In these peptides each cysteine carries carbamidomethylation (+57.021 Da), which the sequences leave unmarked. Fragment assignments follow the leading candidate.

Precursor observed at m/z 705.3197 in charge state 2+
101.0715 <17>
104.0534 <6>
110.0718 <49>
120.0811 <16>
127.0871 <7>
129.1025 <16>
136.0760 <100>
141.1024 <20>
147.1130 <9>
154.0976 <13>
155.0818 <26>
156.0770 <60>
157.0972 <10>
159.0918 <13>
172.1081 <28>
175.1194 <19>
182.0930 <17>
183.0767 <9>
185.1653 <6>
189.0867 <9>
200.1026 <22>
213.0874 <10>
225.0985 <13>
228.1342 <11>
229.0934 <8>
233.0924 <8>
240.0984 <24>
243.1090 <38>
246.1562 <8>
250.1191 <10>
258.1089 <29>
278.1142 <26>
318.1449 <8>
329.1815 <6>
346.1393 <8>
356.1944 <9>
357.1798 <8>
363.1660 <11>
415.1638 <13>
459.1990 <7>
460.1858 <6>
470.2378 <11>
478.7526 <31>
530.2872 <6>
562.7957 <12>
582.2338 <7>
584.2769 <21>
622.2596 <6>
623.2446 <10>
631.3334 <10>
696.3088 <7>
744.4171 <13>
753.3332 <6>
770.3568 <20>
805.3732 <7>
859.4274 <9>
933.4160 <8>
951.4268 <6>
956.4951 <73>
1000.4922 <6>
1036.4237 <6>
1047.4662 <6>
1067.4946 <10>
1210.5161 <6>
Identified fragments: 101.0715 a(1), 110.0718 imm. H, 136.0760 imm. Y, 156.0770 y(1), 159.0918 imm. W, 172.1081 a(2), 182.0930 b(2)-H2O, 183.0767 b(2)-NH3, 200.1026 b(2), 225.0985 y(2)-H2O, 228.1342 NL internal, 229.0934 NN internal, 243.1090 y(2), 250.1191 YN-CO internal, 278.1142 YN internal, 346.1393 b(3)-NH3, 356.1944 y(3), 363.1660 b(3), 459.1990 b(4)-H2O, 460.1858 b(4)-NH3, 470.2378 y(4), 584.2769 y(5), 622.2596 b(5)-H2O, 623.2446 b(5)-NH3, 696.3088 prec-H2O^2, 753.3332 y(6)-NH3, 770.3568 y(6), 933.4160 y(7), 1036.4237 b(8)-H2O, 1047.4662 y(8), 1210.5161 y(9)
Interpretation: QAYNYWNNLSH [99%]
Modifications: none | Chemical formula: C64H84N18O19 | Theoretical neutral mass: 1408.6160 Da | Precursor mass error: +6.3 ppm | Backbone bonds with an ion: 9 of 10 | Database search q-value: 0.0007 | Termini: one end was not made by the enzyme | Stretches of unproven order: Q1-A2

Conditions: The proteins were cleaved with trypsin. The data were collected using HCD fragmentation.